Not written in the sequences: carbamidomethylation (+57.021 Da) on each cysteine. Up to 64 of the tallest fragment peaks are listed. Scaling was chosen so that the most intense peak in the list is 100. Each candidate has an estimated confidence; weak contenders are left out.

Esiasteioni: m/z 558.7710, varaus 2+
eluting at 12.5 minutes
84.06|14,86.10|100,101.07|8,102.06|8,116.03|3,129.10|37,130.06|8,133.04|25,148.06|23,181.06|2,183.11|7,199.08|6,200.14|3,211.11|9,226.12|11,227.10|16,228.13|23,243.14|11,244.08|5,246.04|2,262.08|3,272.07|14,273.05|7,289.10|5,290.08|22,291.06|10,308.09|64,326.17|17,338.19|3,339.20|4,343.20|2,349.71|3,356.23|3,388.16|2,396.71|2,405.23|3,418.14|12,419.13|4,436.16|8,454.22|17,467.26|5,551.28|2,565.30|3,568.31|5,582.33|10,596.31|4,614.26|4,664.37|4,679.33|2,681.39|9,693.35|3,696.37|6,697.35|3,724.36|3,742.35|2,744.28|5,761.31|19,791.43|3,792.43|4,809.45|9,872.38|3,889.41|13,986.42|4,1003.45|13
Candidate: INKPEVQCE
Conf.: 0.99
PTMs: only the fixed ones | Chemical formula: C46H77N13O17S | Calculated monoisotopic mass: 1115.5281 Da | Error: -0.6 ppm | Matched intensity: 65% | Bond coverage: 7 of 8 | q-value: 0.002 | Protein match: Mucin-2 (Muc2, Q80Z19) | Protein positions: 197-205 | Taxon: Mus musculus | Specificity: one end was not made by the enzyme
Matched peaks: 86.10 = imm L/I, 308.09 = y2, 133.04 = imm C(cam), 148.06 = y1, 228.13 = b2, 290.08 = y2-H2O, 761.31 = y6, 326.17 = internal-PEV, 889.41 = y7, 1003.45 = y8, 418.14 = y3-H2O, 582.33 = b5, 681.39 = b6, 809.45 = b7, 211.11 = b2-NH3, 102.06 = imm E, 101.07 = imm Q, 744.28 = y6-NH3, 664.37 = b6-NH3, 419.13 = y3-NH3, 614.26 = internal-PEVQC, 792.43 = b7-NH3, 339.20 = b3-NH3, 986.42 = y8-NH3, 405.23 = b7^2+, 872.38 = y7-NH3, 565.30 = b5-NH3, 200.14 = a2, 356.23 = b3, 396.71 = b7-NH3^2+, 388.16 = internal-VQC

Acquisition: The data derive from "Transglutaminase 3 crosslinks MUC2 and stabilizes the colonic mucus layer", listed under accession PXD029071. Sample: Mus musculus. The protein sample was treated with trypsin for digestion. MS used: Q Exactive HF.